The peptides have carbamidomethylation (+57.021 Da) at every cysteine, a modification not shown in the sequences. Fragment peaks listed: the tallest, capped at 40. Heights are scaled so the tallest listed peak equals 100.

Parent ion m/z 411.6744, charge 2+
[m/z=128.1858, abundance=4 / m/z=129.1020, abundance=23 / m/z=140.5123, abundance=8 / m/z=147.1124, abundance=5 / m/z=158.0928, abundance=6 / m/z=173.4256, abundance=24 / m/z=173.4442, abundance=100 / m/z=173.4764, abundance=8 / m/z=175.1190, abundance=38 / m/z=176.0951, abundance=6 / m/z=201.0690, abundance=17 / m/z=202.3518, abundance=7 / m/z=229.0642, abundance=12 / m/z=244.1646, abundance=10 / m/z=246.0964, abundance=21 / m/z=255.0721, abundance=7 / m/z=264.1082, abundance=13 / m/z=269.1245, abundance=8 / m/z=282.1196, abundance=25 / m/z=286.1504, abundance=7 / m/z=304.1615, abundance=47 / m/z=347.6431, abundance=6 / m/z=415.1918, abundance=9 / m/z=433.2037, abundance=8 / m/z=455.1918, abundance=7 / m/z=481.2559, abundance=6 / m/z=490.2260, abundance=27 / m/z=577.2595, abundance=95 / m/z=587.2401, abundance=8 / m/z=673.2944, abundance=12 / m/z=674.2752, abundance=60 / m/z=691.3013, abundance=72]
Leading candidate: MNSGEER
Certainty: 0.99
Modified residues: none; Calculated monoisotopic mass: 821.3338 Da; Error: +0.6 ppm; Bond coverage: 6 of 6; Species: Mus musculus
Fragment assignments: y1+ at 175.1190 | y2+ at 304.1615 | y3+ at 433.2037 | y4+ at 490.2260 | y5+ at 577.2595 | y6+ at 691.3013 | y1-NH3+ at 158.0928 | y2-H2O+ at 286.1504 | y3-H2O+ at 415.1918 | y6-H2O+ at 673.2944 | y6-NH3+ at 674.2752 | b2-NH3+ at 229.0642

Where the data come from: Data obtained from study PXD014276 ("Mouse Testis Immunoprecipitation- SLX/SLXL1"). Sample organism: Mus musculus. Conditions of this sample: material: testis lysate; treatment: SLX/SLXL1 antibody immunoprecipitation. Protein digestion was performed with trypsin. The peptide ions were fragmented by HCD.